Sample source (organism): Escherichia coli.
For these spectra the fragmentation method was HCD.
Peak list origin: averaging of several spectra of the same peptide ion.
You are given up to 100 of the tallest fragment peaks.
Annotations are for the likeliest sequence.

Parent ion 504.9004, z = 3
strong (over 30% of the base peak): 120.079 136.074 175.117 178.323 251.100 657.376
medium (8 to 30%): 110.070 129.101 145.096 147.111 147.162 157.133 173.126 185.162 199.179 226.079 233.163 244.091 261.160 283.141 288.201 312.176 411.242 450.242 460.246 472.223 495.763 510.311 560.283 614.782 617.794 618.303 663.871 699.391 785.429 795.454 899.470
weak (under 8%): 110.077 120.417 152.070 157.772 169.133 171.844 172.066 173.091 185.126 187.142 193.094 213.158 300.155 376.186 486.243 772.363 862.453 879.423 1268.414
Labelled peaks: y1 (175.117), y2 (312.176), y3 (411.242), y4 (510.311), y5 (657.376), y6 (785.429), y7 (899.470), y7²⁺ (450.242), y9²⁺ (560.283), y10²⁺ (617.794), a2 (251.100), imm(H) (110.070), imm(F) (120.079), imm(Y) (136.074), y10²⁺+i (618.303)
Potential peptides:
1. DYDGYNQFVVHR	confident, 99%
Modified residues: none | Calculated monoisotopic mass: 1511.6793 Da | Intensity explained: 49% | Backbone bonds with an ion: 9 of 11 | Source protein: Tol-Pal system protein TolB (tolB, P0A855)